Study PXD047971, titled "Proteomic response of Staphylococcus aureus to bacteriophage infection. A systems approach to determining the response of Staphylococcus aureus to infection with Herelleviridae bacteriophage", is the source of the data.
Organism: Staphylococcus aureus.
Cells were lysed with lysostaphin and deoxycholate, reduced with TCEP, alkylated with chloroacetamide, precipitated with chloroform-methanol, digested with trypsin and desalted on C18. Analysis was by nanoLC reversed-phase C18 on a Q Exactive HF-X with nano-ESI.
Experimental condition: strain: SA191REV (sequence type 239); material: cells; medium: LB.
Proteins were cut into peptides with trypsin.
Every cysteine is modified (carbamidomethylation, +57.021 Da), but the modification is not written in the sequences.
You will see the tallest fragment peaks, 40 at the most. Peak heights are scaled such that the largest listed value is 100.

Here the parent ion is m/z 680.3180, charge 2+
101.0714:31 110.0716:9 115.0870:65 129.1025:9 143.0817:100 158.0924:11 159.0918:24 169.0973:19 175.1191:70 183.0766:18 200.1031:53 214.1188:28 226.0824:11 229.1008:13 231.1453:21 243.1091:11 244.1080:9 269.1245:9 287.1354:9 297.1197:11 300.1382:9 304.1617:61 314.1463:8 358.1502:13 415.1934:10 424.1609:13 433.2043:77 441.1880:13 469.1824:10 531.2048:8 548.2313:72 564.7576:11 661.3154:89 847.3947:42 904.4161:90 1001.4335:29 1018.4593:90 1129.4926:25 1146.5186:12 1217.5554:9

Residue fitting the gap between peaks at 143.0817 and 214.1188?
With a residue mass of 71.0371, alanine (A) matches the gap of 71.0371.

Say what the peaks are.
101.0714 Imm-Q | 115.0870 a2 | 143.0817 b2 | 158.0924 y1-NH3 | 159.0918 Imm-W | 175.1191 y1 | 200.1031 internal-AQ | 214.1188 b3 | 243.1091 internal-QN | 244.1080 internal-GW | 287.1354 y2-NH3 | 304.1617 y2 | 314.1463 internal-AQN | 358.1502 internal-NGW | 415.1934 y3-H2O | 433.2043 y3 | 531.2048 y4-NH3 | 548.2313 y4 | 564.7576 y9-H2O++ | 661.3154 y5 | 847.3947 y6 | 904.4161 y7 | 1001.4335 y8-NH3 | 1018.4593 y8 | 1129.4926 y9-NH3 | 1146.5186 y9 | 1217.5554 y10

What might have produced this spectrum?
{"AAAQNGWIDEER": "99%"}

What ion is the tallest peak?
The annotation at m/z 143.0817 is b2, which stands for the first 2 residues (AA), charge 1+.